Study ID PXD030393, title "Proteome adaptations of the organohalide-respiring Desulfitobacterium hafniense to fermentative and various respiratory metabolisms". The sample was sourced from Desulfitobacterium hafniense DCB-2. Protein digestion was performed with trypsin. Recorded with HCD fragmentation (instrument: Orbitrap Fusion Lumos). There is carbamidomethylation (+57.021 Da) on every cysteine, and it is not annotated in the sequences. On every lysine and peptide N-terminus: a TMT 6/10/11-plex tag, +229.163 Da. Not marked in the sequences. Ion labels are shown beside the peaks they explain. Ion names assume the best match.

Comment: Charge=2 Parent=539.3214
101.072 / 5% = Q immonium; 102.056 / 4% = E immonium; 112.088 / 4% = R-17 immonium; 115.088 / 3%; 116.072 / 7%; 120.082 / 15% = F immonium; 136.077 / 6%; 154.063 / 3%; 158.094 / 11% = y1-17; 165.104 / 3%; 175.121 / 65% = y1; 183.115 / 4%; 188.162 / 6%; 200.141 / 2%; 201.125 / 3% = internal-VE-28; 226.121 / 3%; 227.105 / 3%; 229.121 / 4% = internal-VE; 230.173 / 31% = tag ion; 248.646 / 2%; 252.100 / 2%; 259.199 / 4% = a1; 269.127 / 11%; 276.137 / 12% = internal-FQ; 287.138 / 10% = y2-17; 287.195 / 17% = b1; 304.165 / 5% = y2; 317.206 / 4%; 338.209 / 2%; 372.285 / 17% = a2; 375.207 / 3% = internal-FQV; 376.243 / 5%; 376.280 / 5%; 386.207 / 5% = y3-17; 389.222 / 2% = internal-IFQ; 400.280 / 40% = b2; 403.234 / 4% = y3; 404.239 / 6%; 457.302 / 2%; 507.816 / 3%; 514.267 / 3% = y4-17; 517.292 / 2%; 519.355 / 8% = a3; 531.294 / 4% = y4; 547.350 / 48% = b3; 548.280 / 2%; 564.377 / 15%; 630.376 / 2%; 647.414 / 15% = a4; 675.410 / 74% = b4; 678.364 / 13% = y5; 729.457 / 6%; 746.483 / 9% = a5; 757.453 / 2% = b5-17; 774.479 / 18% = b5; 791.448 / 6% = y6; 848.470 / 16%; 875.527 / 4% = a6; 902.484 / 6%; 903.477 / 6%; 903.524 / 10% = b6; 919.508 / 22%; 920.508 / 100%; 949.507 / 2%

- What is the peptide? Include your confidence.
  GIFQVER
How sure: almost certain, 99%
Competing matches: none